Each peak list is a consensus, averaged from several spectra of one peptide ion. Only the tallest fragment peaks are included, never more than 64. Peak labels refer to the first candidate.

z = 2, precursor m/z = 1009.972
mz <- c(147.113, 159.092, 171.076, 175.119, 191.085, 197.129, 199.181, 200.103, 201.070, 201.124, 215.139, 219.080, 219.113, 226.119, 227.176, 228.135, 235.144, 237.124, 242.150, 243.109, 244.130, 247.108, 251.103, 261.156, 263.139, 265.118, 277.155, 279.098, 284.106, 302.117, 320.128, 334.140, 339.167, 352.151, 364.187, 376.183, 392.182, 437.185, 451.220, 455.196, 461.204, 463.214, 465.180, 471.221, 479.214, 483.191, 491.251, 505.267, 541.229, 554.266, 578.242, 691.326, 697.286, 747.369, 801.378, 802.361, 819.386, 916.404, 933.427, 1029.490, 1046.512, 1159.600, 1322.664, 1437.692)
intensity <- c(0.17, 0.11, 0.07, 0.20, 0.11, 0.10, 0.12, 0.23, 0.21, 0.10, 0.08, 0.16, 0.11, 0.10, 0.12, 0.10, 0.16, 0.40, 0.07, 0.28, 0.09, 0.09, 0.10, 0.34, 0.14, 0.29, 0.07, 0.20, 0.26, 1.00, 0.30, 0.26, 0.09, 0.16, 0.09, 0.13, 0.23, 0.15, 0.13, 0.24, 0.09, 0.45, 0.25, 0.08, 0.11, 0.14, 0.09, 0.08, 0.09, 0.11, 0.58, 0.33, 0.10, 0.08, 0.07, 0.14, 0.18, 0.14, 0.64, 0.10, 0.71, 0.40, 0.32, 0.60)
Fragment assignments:
ion	m/z
y1	147.113
y2	261.156
y3	376.183
y4	463.214
y5	578.242
y6	691.326
y7	819.386
y8	933.427
y9	1046.512
y10	1159.600
y11	1322.664
y12	1437.692
b2	219.080
b3	320.128
b4	483.191
b6	697.286
y2-NH3	244.130
y7-H2O	801.378
y7-NH3	802.361
y8-NH3	916.404
y9-NH3	1029.490
b2-H2O	201.070
b3-H2O	302.117
b4-H2O	465.180
a2	191.085
a4	455.196
II-CO internal	199.181
II internal	227.176
IN internal	228.135
YV-CO internal	235.144
TY-CO internal	237.124
QI internal	242.150
NQ internal	243.109
TY-H2O internal	247.108
DY-CO internal	251.103
YV internal	263.139
TY internal	265.118
YI internal	277.155
DY internal	279.098
STY-H2O internal	334.140
STY internal	352.151
TYV internal	364.187
DYI internal	392.182
STYV internal	451.220
NQID internal	471.221
TYVD internal	479.214
VDYI internal	491.251
DYII internal	505.267
YVDY internal	541.229
Possible identities:
1. MSTYVDYIINQIDSDNK (almost certain)
PTMs: none
Molecular formula: C87H135N21O32S
Source protein: Outer membrane porin F (ompF, P02931)
Protein positions: 329-345
Species: Escherichia coli

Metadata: The biological material was derived from Escherichia coli. Fragmentation by HCD.